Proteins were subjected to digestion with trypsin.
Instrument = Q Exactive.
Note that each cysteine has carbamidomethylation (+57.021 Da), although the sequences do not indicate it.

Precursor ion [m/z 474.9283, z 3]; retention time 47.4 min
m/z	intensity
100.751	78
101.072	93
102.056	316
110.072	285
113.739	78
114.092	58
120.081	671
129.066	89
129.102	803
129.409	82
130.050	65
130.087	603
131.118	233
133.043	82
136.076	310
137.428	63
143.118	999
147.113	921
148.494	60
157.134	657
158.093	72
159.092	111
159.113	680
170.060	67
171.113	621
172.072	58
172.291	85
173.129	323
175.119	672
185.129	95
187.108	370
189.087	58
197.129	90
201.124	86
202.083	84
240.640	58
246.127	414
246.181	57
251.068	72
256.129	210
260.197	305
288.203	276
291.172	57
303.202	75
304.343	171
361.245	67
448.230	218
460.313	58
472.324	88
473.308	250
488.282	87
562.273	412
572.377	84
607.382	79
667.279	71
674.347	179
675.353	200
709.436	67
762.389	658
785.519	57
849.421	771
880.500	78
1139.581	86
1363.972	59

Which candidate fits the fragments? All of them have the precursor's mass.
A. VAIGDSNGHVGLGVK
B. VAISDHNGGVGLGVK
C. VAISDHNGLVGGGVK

A, VAIGDSNGHVGLGVK.

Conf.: 99%
Ion assignments: a_2 = 143.118, y_1 = 147.113, y_1-H2O = 129.102, b_2 = 171.113, y_1-NH3 = 130.087, immonium H = 110.072, y_5 = 473.308, y_12 = 1139.581, y_6 = 572.377, y_9 = 880.500, y_3 = 303.202, y_7 = 709.436, y_2 = 246.181